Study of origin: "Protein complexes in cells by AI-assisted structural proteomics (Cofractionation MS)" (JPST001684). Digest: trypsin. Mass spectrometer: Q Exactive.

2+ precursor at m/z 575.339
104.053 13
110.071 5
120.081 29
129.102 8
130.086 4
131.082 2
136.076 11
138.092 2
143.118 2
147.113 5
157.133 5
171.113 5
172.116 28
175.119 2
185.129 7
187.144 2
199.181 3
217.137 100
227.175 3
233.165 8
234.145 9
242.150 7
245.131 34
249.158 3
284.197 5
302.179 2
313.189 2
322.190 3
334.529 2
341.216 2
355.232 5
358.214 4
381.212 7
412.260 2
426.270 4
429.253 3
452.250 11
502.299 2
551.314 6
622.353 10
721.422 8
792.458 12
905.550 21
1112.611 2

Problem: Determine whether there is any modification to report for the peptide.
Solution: No, none.

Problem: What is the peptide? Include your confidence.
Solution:
1. MILAVAVAFSK (99%)

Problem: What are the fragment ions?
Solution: imm(M) (104.053), imm(F) (120.081), y1-H2O (129.102), y1-NH3 (130.086), internal AV-CO (143.118), y1 (147.113), internal LA-CO (157.133), internal AV (171.113), internal LA (185.129), internal IL-CO (199.181), a2 (217.137), internal IL (227.175), y2 (234.145), internal AVA (242.150), b2 (245.131), internal LAV (284.197), internal AVAV (341.216), internal LAVA (355.232), b3 (358.214), y3 (381.212), b4 (429.253), y4 (452.250), y5 (551.314), y6 (622.353), y7 (721.422), y8 (792.458), y9 (905.550)